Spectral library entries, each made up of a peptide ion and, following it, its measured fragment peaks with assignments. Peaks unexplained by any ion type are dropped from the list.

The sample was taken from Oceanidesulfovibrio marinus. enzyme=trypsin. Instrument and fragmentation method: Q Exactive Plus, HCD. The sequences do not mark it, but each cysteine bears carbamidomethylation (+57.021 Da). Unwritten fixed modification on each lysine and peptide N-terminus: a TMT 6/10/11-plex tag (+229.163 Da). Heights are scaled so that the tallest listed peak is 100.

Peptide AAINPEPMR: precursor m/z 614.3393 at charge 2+
158.092 = 12 = y1-NH3
175.119 = 96 = y1
230.170 = 100 = whole tag
301.206 = 30 = b1
372.244 = 23 = b2
386.185 = 37 = y3-NH3
403.211 = 80 = y3
485.328 = 17 = b3
599.371 = 47 = b4
629.305 = 15 = y5
743.351 = 11 = y6
797.475 = 11 = a6
825.467 = 51 = b6
927.468 = 15 = y8
Probability correct: 0.99

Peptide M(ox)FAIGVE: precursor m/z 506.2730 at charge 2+
102.055 = 15 = imm(E)
120.081 = 77 = imm(F)
148.060 = 100 = y1
229.118 = 9 = y2-H2O
230.170 = 51 = whole tag
247.128 = 14 = y2
377.205 = 9 = b1
524.274 = 21 = b2
531.311 = 15 = b3-CH4SO
595.310 = 46 = b3
644.396 = 12 = b4-CH4SO
701.418 = 37 = b5-CH4SO
708.394 = 19 = b4
765.416 = 66 = b5
Probability correct: 0.99

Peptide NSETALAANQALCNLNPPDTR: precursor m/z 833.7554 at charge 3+
133.043 = 4 = imm(C(cam))
175.119 = 6 = y1
185.128 = 2 = AL internal
186.087 = 3 = AN internal
200.103 = 2 = QA internal
228.134 = 3 = NL internal
230.170 = 3 = whole tag
243.108 = 9 = NQ internal
257.124 = 3 = AAN internal
274.122 = 3 = LC internal
275.080 = 7 = CN internal
276.166 = 57 = y2
293.153 = 2 = y5++
310.139 = 3 = PPD internal
314.145 = 9 = ANQ internal
344.212 = 2 = b1
385.182 = 4 = AANQ internal
388.164 = 8 = LCN internal
391.193 = 6 = y3
488.246 = 8 = y4
501.248 = 3 = LCNL internal
502.208 = 5 = CNLN internal
560.285 = 4 = b3
567.288 = 5 = y5-H2O
568.270 = 4 = y5-NH3
585.298 = 100 = y5
661.334 = 5 = b4
682.319 = 2 = y6-NH3
699.341 = 20 = y6
732.372 = 27 = b5
812.425 = 5 = y7
845.455 = 26 = b6
916.493 = 24 = b7
926.469 = 7 = y8
987.531 = 16 = b8
1086.498 = 12 = y9
1101.574 = 7 = b9
1199.583 = 10 = y10
1229.632 = 5 = b10
1270.621 = 6 = y11
1283.635 = 2 = b11-NH3
1300.669 = 6 = b11
1413.752 = 3 = b12
1414.748 = 3 = b12 13C
Probability correct: 0.99

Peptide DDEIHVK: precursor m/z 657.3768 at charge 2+
110.071 = 48 = imm(H)
230.170 = 100 = whole tag
345.196 = 19 = b1
376.274 = 70 = y1
460.223 = 43 = b2
475.343 = 35 = y2
589.265 = 31 = b3
612.401 = 32 = y3
648.372 = 22 = precursor-H2O++
674.356 = 7 = a4
702.349 = 29 = b4
725.484 = 16 = y4
839.407 = 29 = b5
854.529 = 20 = y5
938.477 = 15 = b6
969.553 = 9 = y6
Probability correct: 0.99

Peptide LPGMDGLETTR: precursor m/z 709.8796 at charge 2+
104.053 = 6 = imm(M)
158.092 = 7 = y1-NH3
175.119 = 29 = y1
230.170 = 100 = whole tag
259.140 = 5 = y2-NH3
315.259 = 46 = a1
343.254 = 89 = b1
377.214 = 9 = y3
538.754 = 7 = y10++
676.362 = 35 = y6
743.397 = 15 = b5
800.416 = 5 = b6
979.451 = 4 = y9
1042.548 = 6 = b8
1076.504 = 64 = y10
Probability correct: 0.99